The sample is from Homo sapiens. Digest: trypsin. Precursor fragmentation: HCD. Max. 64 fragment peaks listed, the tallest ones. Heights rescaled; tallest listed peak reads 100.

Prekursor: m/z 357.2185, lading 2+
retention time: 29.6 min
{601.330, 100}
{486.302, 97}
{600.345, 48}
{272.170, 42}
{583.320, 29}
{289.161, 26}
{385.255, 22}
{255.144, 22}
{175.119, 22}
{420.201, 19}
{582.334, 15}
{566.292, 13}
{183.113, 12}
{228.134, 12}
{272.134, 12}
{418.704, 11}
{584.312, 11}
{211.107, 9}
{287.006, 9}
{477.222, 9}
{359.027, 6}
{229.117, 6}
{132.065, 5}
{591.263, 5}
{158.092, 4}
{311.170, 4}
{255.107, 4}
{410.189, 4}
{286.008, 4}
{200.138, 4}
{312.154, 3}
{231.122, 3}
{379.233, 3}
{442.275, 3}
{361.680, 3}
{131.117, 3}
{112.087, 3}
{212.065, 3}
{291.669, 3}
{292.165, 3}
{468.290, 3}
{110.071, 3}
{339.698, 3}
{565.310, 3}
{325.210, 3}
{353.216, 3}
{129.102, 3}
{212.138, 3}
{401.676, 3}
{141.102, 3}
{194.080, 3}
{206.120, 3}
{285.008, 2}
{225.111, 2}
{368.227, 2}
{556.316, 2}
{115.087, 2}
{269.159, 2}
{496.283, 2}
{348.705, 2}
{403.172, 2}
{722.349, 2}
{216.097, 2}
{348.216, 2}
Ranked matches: {"LNTLPR": "very high, 98%"}
Modifications: none | Calculated monoisotopic mass: 712.4232 Da | Mass error: -1.0 ppm | Intensity explained: 52% | Neutral mass: 712.422 Da
Fragment assignments: 112.087 = immonium R-NH3 | 158.092 = y1-NH3 | 175.119 = y1 | 200.138 = a2 | 211.107 = b2-NH3 | 216.097 = NT internal | 228.134 = b2 | 255.144 = y2-NH3 | 272.170 = y2 | 291.669 = y5-H2O^2+ | 292.165 = y5-NH3^2+ | 311.170 = b3-H2O | 312.154 = b3-NH3 | 348.216 = parent-H2O^2+ | 348.705 = parent-NH3^2+ | 368.227 = y3-NH3 | 385.255 = y3 | 468.290 = y4-H2O | 486.302 = y4 | 582.334 = y5-H2O | 583.320 = y5-NH3 | 600.345 = y5